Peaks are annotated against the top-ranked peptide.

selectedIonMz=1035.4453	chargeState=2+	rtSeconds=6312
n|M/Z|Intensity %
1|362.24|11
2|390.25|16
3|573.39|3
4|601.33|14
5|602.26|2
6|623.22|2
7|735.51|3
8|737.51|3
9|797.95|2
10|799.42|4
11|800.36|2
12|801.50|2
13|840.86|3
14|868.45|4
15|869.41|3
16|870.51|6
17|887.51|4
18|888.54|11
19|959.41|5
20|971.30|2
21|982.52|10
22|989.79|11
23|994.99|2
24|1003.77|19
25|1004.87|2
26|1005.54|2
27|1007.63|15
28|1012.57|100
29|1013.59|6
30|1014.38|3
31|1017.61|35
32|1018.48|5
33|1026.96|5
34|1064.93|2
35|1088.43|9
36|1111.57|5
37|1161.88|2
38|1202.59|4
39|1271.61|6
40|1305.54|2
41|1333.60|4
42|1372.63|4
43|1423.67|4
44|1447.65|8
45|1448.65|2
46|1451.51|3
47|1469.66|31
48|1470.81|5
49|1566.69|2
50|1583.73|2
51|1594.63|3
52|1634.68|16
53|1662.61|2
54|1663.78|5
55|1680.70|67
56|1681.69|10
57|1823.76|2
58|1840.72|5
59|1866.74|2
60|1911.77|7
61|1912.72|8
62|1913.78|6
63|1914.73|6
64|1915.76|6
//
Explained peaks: {"362.24": "a1", "390.25": "b1", "573.39": "a3", "601.33": "b3", "602.26": "b3+i", "623.22": "y4", "735.51": "y11²⁺", "737.51": "y5", "799.42": "b5", "800.36": "b5+i", "840.86": "y13²⁺", "868.45": "y6", "959.41": "b6", "982.52": "y7", "1088.43": "b7", "1111.57": "y8", "1202.59": "b8", "1271.61": "y9", "1333.60": "b9", "1372.63": "y10", "1447.65": "b10", "1448.65": "b10+i", "1469.66": "y11", "1470.81": "y11+i", "1583.73": "y12", "1594.63": "b11", "1663.78": "y13-NH3", "1680.70": "y13", "1681.69": "y13+i"}
ID: [TMT6plex]-C[Carbamidomethyl]PNPTC[Carbamidomethyl]ENMNFS[Formyl]WR (0.75)

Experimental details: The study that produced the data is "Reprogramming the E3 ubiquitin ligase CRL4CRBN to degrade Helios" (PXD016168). Source species: Homo sapiens. Recorded for this sample: run type: fraction series; strain: Jurkat; material: cells; health: T-cell acute lymphoblastic leukemia cell line; time: 4 hours; tmt channels: vehicle (DMSO) x3, ALV1 1 µM, ALV2 1 µM; fraction: 24. Proteolysis was carried out with trypsin. The peptide ions were fragmented by CID; the mass spectrometer was Orbitrap Fusion Lumos. Fragment masses are of low resolution, good to about 0.5 m/z.